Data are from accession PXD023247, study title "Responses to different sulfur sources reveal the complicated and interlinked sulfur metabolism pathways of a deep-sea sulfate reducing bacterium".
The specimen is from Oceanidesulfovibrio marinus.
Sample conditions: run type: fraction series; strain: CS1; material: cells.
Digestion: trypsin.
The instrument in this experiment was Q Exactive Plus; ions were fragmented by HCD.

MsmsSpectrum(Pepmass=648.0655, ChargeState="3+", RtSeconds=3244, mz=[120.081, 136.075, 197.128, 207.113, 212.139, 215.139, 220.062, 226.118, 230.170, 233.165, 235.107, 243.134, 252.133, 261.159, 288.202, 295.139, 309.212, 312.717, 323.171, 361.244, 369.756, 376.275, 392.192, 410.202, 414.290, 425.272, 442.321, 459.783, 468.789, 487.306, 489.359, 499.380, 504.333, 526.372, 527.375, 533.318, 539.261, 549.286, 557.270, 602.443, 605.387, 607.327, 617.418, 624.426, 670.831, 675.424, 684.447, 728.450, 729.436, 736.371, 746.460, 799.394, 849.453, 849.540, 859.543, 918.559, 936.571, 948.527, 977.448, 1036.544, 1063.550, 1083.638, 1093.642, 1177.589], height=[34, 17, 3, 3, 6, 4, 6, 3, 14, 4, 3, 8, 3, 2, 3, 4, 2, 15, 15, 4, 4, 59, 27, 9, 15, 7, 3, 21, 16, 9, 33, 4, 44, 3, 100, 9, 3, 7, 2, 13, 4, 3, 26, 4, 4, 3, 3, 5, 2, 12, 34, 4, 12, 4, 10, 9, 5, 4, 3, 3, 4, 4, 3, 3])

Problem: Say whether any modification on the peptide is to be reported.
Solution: Yes (a TMT 6/10/11-plex tag on the N-terminus and a TMT 6/10/11-plex tag on K13).

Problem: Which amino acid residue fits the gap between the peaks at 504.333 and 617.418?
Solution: That is a gap of 113.085, so it matches leucine or isoleucine (L/I) (residue mass 113.084).

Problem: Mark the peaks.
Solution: 376.275 y1 +K[TMT6plex]; 504.333 y2 +Q; 617.418 y3 +L; 309.212 y3 2+; 746.460 y4 +E; 859.543 y5 +I; 1093.642 y7 +SF; 414.290 b2 +[TMT6plex]-IA; 527.375 b3 +I; 624.426 b4 +P; 849.540 b6 +PQ; 936.571 b7 +S; 1083.638 b8 +F; 487.306 y2-NH3; 728.450 y4-H2O; 729.436 y4-NH3; 918.559 b7-H2O; 499.380 a3; 207.113 int(SF-CO); 215.139 int(IE-CO); 226.118 int(PQ); 233.165 int(FI-CO); 235.107 int(SF); 243.134 int(IE); 261.159 int(FI); 323.171 int(PPQ); 410.202 int(PPQS); 557.270 int(PPQSF); 120.081 Imm-F; 230.170 cleaved tag

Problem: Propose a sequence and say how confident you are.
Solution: [TMT6plex]-IAIPPQSFIELQK[TMT6plex] [firm]

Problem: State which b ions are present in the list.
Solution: b2, b3, b4, b6, b7 and b8.